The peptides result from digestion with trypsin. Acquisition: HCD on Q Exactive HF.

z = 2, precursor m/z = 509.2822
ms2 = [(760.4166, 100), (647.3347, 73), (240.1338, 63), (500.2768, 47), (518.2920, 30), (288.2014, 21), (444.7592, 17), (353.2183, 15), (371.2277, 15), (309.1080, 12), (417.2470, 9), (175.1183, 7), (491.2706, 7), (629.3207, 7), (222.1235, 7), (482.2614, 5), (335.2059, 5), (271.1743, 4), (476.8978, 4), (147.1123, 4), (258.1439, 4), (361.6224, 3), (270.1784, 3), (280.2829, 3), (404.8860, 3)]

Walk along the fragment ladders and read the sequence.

Taking the precursor at m/z 509.2822 with its charge of 2+, we get a neutral mass of 1016.550 Da.

For the y series, read from the C-terminus and start from water plus a proton (19.018):
y1 175.1183: +156.1005 = R
y2 288.2014: +113.0831 = L/I
y3 417.2470: +129.0456 = E
y4 518.2920: +101.0450 = T
y5 647.3347: +129.0427 = E
y6 760.4166: +113.0819 = L/I
MH+ exceeds the last y ion by 257.14, corresponding to tentatively E + K, or R + T, order unknown

From the N-terminus, the b series, with one proton (1.007) as its origin:
b2 258.1439: +257.1366 = tentatively E + K, or R + T, order unknown
b3 371.2277: +113.0838 = L/I

So far the sequence reads [gap 257.1366]LETELR, with masses in place of the unread parts. Each L may be isoleucine.

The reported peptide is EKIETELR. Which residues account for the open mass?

The gap of 257.1366 is EK, calculated 257.138.
The whole peptide comes to 1016.550 Da, against 1016.550 measured.

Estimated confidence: almost certain, 99%
Fragment matches:
y1	175.12
b2-H2O	240.13
b2	258.14
y2-NH3	271.17
y2	288.20
b3-H2O	353.22
b3	371.23
y3	417.25
y7++	444.76
b4-H2O	482.26
y4	518.29
y5-H2O	629.32
y5	647.33
y6	760.42